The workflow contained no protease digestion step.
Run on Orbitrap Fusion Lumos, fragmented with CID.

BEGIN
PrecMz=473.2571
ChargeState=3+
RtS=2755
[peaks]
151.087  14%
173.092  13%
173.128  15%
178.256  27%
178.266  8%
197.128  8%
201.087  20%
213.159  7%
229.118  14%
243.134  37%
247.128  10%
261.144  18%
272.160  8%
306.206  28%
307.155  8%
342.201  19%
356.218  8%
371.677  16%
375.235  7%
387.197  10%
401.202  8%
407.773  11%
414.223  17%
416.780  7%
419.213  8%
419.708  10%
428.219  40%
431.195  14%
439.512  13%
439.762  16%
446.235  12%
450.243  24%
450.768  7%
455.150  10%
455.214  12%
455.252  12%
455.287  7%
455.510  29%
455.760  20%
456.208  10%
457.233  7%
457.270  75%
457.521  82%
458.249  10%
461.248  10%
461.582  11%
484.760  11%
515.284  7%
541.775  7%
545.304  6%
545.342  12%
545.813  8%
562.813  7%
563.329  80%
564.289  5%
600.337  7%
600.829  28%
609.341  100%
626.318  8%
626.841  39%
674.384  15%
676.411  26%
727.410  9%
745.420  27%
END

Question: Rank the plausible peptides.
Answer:
- AEQRQELLRQF (confidence 99%)

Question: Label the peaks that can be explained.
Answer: 450.243 y3, 563.329 y4, 676.411 y5, 609.341 y9^2, 201.087 b2, 307.155 b5^2, 371.677 b6^2, 428.219 b7^2, 484.760 b8^2, 562.813 b9^2, 626.841 b10^2, 600.337 y9-18^2, 600.829 y9-17^2, 419.213 b7-18^2, 419.708 b7-17^2, 173.092 a2, 356.218 ELL internal
Likely interfering peptide: SLAEGLRTV, charge 2, m/z 473.27; its peaks: 272.160 b3, 375.235 y3, 401.202 b4, 545.342 y5, 674.384 y6, 727.410 b7, 745.420 y7